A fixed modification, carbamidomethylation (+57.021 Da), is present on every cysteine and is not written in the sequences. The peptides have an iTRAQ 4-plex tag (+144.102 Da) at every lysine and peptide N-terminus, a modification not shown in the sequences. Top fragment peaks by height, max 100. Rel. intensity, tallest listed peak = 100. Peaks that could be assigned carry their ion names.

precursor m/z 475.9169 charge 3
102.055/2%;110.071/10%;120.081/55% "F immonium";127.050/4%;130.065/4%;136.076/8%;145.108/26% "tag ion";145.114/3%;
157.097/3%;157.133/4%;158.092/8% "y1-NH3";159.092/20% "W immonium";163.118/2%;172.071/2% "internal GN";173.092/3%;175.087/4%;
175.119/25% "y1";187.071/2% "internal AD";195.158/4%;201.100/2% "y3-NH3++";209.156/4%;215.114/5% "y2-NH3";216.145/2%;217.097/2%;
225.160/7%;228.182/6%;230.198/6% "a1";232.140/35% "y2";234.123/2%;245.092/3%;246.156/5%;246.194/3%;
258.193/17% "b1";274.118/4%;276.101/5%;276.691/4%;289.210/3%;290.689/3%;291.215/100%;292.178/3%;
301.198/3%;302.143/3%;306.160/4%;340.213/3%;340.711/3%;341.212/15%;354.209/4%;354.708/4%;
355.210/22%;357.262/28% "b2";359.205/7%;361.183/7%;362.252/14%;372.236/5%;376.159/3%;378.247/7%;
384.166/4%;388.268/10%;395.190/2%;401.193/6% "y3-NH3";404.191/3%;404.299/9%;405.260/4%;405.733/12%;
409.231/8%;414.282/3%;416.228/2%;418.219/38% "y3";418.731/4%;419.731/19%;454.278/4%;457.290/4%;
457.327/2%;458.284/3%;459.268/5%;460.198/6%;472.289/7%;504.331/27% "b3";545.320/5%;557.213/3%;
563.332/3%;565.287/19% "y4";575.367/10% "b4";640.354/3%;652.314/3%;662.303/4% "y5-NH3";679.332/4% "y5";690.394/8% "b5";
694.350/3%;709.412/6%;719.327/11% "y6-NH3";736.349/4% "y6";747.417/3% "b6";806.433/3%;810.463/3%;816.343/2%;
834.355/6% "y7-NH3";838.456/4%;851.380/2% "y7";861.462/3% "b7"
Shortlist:
1. IVFADGNFWGR, probability 0.99
Chemical formula: C65[13C]3H96N17[15N]O16
Mass error: -2.4 ppm
Source protein: Ornithine aminotransferase, mitochondrial (Oat, P29758)
Protein positions: 170-180
Protein's organism: Mus musculus
Neutral mass: 1424.729 Da
Stretches of unproven order: none

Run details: Sample organism: Mus musculus. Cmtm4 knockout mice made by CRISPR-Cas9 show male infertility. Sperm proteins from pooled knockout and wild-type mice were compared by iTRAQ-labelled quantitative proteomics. Conditions of this sample: material: sperm; itraq mix: Cmtm4 knockout and wild type. enzyme=trypsin. The experiment used Q Exactive as its mass spectrometer.